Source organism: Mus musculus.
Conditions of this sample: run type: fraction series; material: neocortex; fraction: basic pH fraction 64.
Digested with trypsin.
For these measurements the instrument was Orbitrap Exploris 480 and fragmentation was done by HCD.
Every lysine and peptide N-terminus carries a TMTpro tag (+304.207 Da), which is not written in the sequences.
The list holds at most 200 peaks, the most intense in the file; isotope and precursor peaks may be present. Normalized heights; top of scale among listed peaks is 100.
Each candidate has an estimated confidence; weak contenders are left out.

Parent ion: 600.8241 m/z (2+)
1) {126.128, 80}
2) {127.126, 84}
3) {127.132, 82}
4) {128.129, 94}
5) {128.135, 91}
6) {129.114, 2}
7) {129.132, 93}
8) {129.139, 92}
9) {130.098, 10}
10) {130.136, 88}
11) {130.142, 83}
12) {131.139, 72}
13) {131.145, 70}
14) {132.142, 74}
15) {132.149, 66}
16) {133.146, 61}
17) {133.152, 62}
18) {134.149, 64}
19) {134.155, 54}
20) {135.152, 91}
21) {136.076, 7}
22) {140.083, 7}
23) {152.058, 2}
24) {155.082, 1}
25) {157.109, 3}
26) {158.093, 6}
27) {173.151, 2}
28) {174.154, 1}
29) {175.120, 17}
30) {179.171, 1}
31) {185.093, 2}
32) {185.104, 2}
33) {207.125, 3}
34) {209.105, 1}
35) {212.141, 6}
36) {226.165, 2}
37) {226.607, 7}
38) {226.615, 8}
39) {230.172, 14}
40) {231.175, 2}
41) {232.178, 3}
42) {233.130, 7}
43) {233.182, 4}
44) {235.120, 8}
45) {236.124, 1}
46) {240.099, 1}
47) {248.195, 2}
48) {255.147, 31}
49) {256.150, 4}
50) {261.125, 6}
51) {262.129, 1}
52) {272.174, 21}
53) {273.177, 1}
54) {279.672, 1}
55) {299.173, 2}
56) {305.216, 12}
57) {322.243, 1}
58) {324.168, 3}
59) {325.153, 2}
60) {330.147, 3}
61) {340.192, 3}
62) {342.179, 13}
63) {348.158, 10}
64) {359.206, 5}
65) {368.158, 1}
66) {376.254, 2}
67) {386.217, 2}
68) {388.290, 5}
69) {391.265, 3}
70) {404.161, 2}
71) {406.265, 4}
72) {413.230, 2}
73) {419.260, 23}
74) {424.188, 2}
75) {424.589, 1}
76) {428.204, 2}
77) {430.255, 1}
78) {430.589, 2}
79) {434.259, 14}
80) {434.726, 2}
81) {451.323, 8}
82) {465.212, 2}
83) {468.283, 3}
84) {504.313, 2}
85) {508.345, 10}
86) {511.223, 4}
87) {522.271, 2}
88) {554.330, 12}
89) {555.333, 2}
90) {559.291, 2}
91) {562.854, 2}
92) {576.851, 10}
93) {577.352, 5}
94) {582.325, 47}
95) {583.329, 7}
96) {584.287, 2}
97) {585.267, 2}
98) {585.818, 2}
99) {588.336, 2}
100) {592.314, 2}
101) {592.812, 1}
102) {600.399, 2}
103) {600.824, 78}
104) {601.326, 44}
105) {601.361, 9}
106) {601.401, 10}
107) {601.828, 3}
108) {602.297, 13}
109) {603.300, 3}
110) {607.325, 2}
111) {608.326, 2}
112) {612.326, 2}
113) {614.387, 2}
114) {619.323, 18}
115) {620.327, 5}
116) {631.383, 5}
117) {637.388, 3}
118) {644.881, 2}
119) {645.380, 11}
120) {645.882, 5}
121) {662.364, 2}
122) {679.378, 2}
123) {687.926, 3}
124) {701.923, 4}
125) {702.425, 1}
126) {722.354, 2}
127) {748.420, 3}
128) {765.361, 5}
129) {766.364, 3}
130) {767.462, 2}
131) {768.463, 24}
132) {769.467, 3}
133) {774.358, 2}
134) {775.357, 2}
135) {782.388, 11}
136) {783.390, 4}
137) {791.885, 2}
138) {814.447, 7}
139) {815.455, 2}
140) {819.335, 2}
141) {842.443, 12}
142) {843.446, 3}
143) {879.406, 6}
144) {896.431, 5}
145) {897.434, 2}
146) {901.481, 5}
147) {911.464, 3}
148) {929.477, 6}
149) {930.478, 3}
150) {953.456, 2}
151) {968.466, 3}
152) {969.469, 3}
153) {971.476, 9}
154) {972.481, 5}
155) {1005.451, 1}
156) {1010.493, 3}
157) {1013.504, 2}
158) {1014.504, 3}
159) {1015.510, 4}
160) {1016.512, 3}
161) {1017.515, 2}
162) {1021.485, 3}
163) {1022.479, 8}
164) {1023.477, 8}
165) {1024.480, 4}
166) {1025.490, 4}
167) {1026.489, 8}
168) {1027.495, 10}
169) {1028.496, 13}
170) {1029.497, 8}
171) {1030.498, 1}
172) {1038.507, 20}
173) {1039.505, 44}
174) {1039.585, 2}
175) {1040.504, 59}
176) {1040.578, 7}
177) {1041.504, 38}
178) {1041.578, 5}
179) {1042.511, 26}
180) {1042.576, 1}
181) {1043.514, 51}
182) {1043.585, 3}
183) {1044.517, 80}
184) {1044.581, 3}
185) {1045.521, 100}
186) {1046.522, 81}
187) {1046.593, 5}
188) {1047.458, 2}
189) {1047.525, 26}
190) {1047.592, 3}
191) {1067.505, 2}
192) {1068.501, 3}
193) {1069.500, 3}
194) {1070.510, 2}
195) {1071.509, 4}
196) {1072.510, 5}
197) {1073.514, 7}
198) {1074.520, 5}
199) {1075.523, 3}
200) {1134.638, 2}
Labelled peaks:
| m/z | ion |
|---|---|
| 175.120 | y1 +R |
| 272.174 | y2 +P |
| 359.206 | y3 +S |
| 522.271 | y4 +Y |
| 619.323 | y5 +P |
| 782.388 | y6 +Y |
| 419.260 | b1 +N |
| 582.325 | b2 +Y |
| 679.378 | b3 +P |
| 842.443 | b4 +Y |
| 929.477 | b5 +S |
| 157.109 | y1-H2O |
| 158.093 | y1-NH3 |
| 255.147 | y2-NH3 |
| 342.179 | y3-NH3 |
| 765.361 | y6-NH3 |
| 911.464 | b5-H2O |
| 391.265 | a1 |
| 554.330 | a2 |
| 814.447 | a4 |
| 901.481 | a5 |
| 592.314 | prec-NH3^2+ |
| 600.824 | prec^2+ |
| 330.147 | PYS-H2O internal |
| 348.158 | PYS internal |
| 424.188 | YPY internal |
| 511.223 | YPYS internal |
| 129.114 | imm. R |
| 136.076 | imm. Y |
| 305.216 | intact tag |
| 126.128 | tag reporter |
| 127.126 | tag reporter |
| 127.132 | tag reporter |
| 128.129 | tag reporter |
| 128.135 | tag reporter |
| 129.132 | tag reporter |
| 129.139 | tag reporter |
| 130.136 | tag reporter |
| 130.142 | tag reporter |
| 131.139 | tag reporter |
| 131.145 | tag reporter |
| 132.142 | tag reporter |
| 132.149 | tag reporter |
| 133.146 | tag reporter |
| 133.152 | tag reporter |
| 134.149 | tag reporter |
| 134.155 | tag reporter |
| 135.152 | tag reporter |
| 256.150 | y2-NH3 isotope |
| 273.177 | y2 isotope |
| 555.333 | a2 isotope |
| 583.329 | b2 isotope |
| 592.812 | prec-NH3^2+ isotope |
| 601.326 | prec^2+ isotope |
| 601.828 | prec^2+ 2nd isotope |
| 620.327 | y5 isotope |
| 766.364 | y6-NH3 isotope |
| 783.390 | y6 isotope |
| 815.455 | a4 isotope |
| 843.446 | b4 isotope |
| 930.478 | b5 isotope |
Candidate: NYPYSPR
Confidence in the match: firm
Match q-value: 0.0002
Neutral mass: 1199.634 Da